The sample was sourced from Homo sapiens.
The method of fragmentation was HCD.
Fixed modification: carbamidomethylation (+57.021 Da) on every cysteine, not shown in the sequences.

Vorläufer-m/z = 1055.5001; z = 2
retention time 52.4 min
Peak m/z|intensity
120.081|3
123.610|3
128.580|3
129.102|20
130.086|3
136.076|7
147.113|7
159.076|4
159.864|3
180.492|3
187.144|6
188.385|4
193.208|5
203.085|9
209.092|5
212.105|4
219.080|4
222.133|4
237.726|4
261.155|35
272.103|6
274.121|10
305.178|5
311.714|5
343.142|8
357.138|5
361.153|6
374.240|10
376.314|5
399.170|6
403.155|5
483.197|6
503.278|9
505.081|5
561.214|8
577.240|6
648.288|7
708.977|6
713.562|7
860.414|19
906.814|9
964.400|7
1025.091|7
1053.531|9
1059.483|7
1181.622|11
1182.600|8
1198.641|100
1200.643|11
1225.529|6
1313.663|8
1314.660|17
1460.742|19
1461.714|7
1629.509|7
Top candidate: MAASMSAFDPLKNQDEINK [0.99]
Mods: none
Molecular formula: C89H144N24O31S2
Calculated mass: 2108.9871 Da
Precursor error: -0.7 ppm
Matched intensity: 57%
Precursor neutral mass: 2108.986 Da
What each peak is:
imm F: 120.081
y1-H2O: 129.102
y1-NH3: 130.086
y1: 147.113
internal-AS: 159.076
b2: 203.085
internal-SM: 219.080
y2: 261.155
b3: 274.121
b4-H2O: 343.142
b4: 361.153
y3: 374.240
y4: 503.278
b6-H2O: 561.214
y7: 860.414
y10-NH3: 1181.622
y10: 1198.641
y11: 1313.663
y12: 1460.742